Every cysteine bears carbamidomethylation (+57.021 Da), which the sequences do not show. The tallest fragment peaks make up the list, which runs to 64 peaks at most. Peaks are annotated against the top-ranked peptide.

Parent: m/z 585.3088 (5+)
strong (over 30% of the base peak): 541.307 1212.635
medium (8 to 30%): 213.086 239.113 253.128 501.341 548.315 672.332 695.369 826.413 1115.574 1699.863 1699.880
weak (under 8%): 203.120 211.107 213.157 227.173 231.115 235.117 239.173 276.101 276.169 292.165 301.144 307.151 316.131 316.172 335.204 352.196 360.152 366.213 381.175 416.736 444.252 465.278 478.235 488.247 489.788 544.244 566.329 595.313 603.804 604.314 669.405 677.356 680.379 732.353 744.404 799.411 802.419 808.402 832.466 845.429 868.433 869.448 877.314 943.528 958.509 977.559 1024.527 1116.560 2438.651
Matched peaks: 1212.635 is y11, 541.307 is y5, 695.369 is b6, 826.413 is b7, 1115.574 is y10, 1699.880 is y15, 548.315 is b5-H2O, 239.113 is b2, 672.332 is internal PPADYK, 213.086 is internal PD, 677.356 is b6-H2O, 832.466 is y7, 603.804 is b11-NH3(2+), 465.278 is b4, 276.169 is y2, 381.175 is internal PPAD, 488.247 is internal PDFK, 444.252 is y4, 203.120 is internal MV-CO, 360.152 is internal PDF, 227.173 is internal LI, 808.402 is b7-H2O, 335.204 is y6(2+), 352.196 is b3, 669.405 is y6, 744.404 is y13(2+), 231.115 is internal MV, 416.736 is y7(2+), 566.329 is b5, 292.165 is internal YK
Match: HTLITEMVALNPDFKPPADYKPPATR (confidence 99%)
Modifications: none
Molecular formula: C133H208N34O38S
Theoretical neutral mass: 2921.5109 Da
Precursor mass error: -1.1 ppm
Explained intensity: 72%
Bond coverage: 15 of 25
Observed mass: 2921.508 Da
Stretches of unproven order: H1-T2, V8-N11, P12-D13, F14-K15, P17-D19, P23-A24, T25-R26

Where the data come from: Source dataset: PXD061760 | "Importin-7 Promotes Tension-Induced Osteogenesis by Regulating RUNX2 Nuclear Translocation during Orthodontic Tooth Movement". Sample source (organism): Rattus norvegicus. Sample conditions: material: bone marrow mesenchymal stem cells (lysate); pull-down: anti-IPO7 antibody; extract: immunoprecipitate. enzyme=trypsin. These spectra were measured on Q Exactive. The peak lists were processed by MaxQuant, which moves fragments of known charge to their 1+ m/z.